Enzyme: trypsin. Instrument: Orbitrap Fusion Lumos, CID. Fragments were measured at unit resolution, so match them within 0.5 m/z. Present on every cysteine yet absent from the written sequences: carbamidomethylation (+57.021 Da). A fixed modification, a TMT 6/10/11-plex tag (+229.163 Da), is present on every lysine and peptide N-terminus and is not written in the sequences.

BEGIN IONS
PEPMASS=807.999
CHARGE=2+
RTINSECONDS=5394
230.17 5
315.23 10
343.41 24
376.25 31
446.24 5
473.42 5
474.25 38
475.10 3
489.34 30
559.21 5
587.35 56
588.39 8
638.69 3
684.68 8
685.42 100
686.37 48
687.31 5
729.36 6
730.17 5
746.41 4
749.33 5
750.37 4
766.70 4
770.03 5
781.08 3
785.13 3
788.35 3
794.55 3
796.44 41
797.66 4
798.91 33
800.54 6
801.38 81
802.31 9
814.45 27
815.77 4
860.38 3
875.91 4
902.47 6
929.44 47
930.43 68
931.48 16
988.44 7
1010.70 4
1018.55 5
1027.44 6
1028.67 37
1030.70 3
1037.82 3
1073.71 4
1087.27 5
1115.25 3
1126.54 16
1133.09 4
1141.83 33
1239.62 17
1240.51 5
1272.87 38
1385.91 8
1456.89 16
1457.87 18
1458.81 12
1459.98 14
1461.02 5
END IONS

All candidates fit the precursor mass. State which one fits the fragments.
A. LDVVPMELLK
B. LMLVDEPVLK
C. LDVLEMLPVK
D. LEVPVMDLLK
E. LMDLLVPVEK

LMLVDEPVLK, candidate B.

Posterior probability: 0.99
Marked peaks:
685.42  y_4
801.38  b_5
930.43  b_6
587.35  b_3
929.44  y_6
1272.87  y_9
474.25  b_2
1028.67  y_7
798.91  precursor-H2O^2
1141.83  y_8
376.25  y_1
489.34  y_2
814.45  y_5
1239.62  b_9
931.48  b_6 M+1
1126.54  b_8
315.23  a_1
802.31  b_5 M+1
588.39  y_3
902.47  a_6
1027.44  b_7
446.24  a_2
1240.51  b_9 M+1
1010.70  y_7-H2O
475.10  b_2 M+1